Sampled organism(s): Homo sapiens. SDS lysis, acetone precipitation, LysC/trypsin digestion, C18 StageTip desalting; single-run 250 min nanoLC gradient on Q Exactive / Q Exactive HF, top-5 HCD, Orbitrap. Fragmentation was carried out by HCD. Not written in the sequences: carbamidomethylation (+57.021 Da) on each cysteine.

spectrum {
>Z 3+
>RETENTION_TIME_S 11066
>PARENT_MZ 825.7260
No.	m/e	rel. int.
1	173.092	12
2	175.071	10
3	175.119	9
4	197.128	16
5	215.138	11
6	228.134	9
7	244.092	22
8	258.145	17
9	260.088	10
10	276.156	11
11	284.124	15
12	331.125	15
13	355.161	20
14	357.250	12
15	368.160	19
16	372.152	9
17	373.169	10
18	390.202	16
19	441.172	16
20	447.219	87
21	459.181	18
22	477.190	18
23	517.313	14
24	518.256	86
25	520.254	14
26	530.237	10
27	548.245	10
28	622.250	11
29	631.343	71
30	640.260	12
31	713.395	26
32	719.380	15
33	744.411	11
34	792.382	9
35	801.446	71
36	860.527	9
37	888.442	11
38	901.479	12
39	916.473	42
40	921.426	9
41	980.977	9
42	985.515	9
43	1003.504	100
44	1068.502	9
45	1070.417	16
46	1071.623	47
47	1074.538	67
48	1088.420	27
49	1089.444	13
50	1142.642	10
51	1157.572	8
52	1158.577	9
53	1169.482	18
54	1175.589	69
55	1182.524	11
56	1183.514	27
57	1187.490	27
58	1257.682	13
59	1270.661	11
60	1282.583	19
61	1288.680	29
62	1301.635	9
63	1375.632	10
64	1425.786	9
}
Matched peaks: y2 (276.156) | y3 (390.202) | y4 (447.219) | y5 (518.256) | y6 (631.343) | y7 (744.411) | y8 (801.446) | y9 (916.473) | y10 (1003.504) | y11 (1074.538) | y12 (1175.589) | y13 (1288.680) | b2 (175.071) | b6 (477.190) | b7 (640.260) | b13 (1088.420) | b14 (1187.490) | y2-H2O (258.145) | y3-NH3 (373.169) | y10-H2O (985.515) | y12-H2O (1157.572) | y12-NH3 (1158.577) | y13-H2O (1270.661) | b3-H2O (244.092) | b4-H2O (331.125) | b6-H2O (459.181) | b7-H2O (622.250) | b13-H2O (1070.417) | b14-H2O (1169.482) | b15-H2O (1282.583) | internal-TA (173.092) | internal-LT-H2O (197.128) | internal-LT (215.138) | internal-SDG (260.088) | internal-AGNE (372.152)
Candidate: SSSSGAYGGGYGGVLTASDGLLAGNEK
Confidence: 99%
Not ruled out: none close
Mods: none | Monoisotopic mass: 2474.1561 Da | Mass error: +0.0 ppm | Intensity explained: 71% | Bond coverage: 16 of 26 | Protein match: Keratin, type I cytoskeletal 19 (KRT19, P08727) | Protein positions: 55-81 | Species: Homo sapiens | Observed mass: 2474.156 Da